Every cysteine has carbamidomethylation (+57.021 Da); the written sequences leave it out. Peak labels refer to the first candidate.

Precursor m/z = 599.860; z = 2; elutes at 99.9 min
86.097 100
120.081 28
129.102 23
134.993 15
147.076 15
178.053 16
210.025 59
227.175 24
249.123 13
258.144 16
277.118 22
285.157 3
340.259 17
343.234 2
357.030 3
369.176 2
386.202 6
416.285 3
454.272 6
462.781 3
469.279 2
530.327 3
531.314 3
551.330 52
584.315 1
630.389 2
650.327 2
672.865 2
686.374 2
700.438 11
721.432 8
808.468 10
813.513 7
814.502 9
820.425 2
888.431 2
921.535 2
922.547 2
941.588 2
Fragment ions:
416.285	y4
530.327	y5 +N
700.438	y7 +AV
813.513	y8 +I
941.588	y9 +Q
258.144	b3 +SGL
386.202	b4 +Q
129.102	y1-H2O
462.781	y9-NH3²⁺
369.176	b4-NH3
285.157	internal AVN
86.097	imm L/I
Candidate peptides: {"SGLQIAVNGLVK": "90%"}
Elemental formula: C53H95N15O16 | Calculated monoisotopic mass: 1197.7081 Da | Cleavages seen: 5 of 11 | Organism: Caenorhabditis elegans | Observed mass: 1197.705 Da

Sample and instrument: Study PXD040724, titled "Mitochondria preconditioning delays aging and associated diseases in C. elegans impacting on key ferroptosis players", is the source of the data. The sample was obtained from Caenorhabditis elegans. The proteins underwent trypsin digestion. The spectra were recorded on Q Exactive.